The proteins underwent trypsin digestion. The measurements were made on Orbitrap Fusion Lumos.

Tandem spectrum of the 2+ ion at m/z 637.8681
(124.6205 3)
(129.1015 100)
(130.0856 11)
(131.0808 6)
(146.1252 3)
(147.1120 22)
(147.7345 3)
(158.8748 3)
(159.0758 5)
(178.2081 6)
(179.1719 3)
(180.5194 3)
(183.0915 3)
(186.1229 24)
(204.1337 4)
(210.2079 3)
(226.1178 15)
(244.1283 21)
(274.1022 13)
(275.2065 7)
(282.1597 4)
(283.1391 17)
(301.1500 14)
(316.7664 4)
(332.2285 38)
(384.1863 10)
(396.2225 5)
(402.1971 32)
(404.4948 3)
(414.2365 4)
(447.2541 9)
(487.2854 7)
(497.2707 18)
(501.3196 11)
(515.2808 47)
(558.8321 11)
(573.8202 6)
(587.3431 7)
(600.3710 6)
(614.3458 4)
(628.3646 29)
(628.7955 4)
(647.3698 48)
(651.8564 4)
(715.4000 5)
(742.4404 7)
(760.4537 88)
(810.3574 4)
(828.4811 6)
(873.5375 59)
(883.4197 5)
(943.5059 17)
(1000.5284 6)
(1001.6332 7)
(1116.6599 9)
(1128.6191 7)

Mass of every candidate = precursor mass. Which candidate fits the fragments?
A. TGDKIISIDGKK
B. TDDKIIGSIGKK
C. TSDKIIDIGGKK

Answer: A

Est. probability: 0.99
Labelled peaks:
129.1015  y1-H2O
130.0856  y1-NH3
131.0808  a2
147.1120  y1
159.0758  b2
186.1229  GK internal
244.1283  DK internal
274.1022  b3
275.2065  y2
301.1500  GDK internal
332.2285  y3
384.1863  b4-H2O
402.1971  b4
414.2365  GDKI internal
447.2541  y4
487.2854  a5
497.2707  b5-H2O
501.3196  y9++
515.2808  b5
558.8321  y10++
587.3431  y11++
600.3710  a6
628.3646  b6
647.3698  y6
715.4000  b7
742.4404  y7-H2O
760.4537  y7
828.4811  b8
873.5375  y8
943.5059  b9
1000.5284  b10
1001.6332  y9
1116.6599  y10
1128.6191  b11